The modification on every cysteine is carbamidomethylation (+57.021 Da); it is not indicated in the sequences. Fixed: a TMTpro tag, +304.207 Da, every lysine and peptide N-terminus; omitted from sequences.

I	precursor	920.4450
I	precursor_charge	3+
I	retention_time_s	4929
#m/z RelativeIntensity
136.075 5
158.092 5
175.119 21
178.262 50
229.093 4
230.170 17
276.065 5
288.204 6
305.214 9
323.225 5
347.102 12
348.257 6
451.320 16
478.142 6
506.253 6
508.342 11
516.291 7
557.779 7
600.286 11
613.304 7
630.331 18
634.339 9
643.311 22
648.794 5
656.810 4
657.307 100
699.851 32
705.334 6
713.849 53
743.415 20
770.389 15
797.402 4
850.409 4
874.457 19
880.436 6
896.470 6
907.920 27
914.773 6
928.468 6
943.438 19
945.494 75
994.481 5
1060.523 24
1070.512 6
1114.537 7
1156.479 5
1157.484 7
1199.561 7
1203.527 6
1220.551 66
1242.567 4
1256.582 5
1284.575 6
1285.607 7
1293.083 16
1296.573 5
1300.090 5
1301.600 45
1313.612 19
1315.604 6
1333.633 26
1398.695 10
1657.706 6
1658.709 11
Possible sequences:
#1 FRECNMGNLICDAMINNNLR, confident
Mods: only the fixed ones; Chemical formula: C107[13C]7H188N34[15N]2O35S4; Theoretical neutral mass: 2758.3096 Da; Precursor mass error: +1.3 ppm; Intensity explained: 66%; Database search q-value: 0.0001; Observed mass: 2758.313 Da
Interpreted peaks:
y(1)-NH3: 158.092
y(1): 175.119
internal-NN: 229.093
internal-CD: 276.065
y(2): 288.204
whole tag: 305.214
internal-CDA: 347.102
internal-CDAM: 478.142
b(5)^2+: 506.253
y(4): 516.291
b(7)^2+: 600.286
y(5)-NH3: 613.304
y(5): 630.331
b(8)-NH3^2+: 648.794
b(8)^2+: 657.307
b(9)-NH3^2+: 705.334
b(9)^2+: 713.849
y(6): 743.415
b(10)^2+: 770.389
b(11)^2+: 850.409
y(7): 874.457
b(4)-NH3: 880.436
b(12)^2+: 907.920
p-NH3^3+: 914.773
y(8)-NH3: 928.468
b(13)^2+: 943.438
y(8): 945.494
b(5)-NH3: 994.481
y(9): 1060.523
b(7): 1199.561
y(10)-NH3: 1203.527
y(10): 1220.551
a(8): 1285.607
b(8)-NH3: 1296.573
b(8): 1313.612
y(11): 1333.633

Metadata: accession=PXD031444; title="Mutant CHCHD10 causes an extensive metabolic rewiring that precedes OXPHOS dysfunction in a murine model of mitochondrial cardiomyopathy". Sample source (organism): Mus musculus. Sample conditions: material: heart. Enzymatic digestion was performed using trypsin. How were the spectra acquired? On Orbitrap Fusion Lumos, using HCD.